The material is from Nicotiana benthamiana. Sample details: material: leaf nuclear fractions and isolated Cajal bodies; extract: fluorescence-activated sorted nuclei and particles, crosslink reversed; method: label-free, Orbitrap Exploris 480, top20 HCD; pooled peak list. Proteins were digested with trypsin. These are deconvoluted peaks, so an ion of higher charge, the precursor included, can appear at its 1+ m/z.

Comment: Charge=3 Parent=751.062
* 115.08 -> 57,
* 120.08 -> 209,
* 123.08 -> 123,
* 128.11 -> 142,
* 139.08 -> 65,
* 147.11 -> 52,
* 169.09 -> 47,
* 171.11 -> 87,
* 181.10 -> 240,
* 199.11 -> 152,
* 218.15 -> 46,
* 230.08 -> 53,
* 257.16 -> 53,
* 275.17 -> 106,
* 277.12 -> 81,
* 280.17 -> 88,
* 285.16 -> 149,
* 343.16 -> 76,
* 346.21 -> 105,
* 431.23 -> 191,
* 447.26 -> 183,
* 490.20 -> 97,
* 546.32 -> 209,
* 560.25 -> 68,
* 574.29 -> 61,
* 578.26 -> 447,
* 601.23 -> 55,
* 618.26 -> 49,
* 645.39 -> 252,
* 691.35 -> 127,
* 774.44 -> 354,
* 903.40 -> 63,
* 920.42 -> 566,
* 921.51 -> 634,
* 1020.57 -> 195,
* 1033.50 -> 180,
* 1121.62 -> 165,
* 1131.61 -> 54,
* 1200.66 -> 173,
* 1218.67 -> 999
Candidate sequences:
1) (+42.01)-LFQM(+15.99)INDLPTVFEVVTGAAK	good, 85%
Calculated monoisotopic mass: 2250.1606 Da | Bond coverage: 15 of 19 | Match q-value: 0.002 | Observed mass: 2250.164 Da | Residues whose order the peaks leave open: L1-Q3, N6-D7, G17-A18
Annotated peaks: imm F = 120.08, a1 = 128.11, y1 = 147.11, internal-PT-CO = 171.11, internal-PT-H2O = 181.10, internal-PT = 199.11, y2 = 218.15, internal-ND = 230.08, a2 = 275.17, internal-FE = 277.12, b2-H2O = 285.16, internal-IND = 343.16, y4 = 346.21, b3 = 431.23, y5 = 447.26, internal-M(+15.99)IND = 490.20, y6 = 546.32, b4-H2O = 560.25, internal-PTVFE = 574.29, b4 = 578.26, y7 = 645.39, b5 = 691.35, y8 = 774.44, b7-NH3 = 903.40, b7 = 920.42, y9 = 921.51, y10 = 1020.57, b8 = 1033.50, y11 = 1121.62, y12-H2O = 1200.66, y12 = 1218.67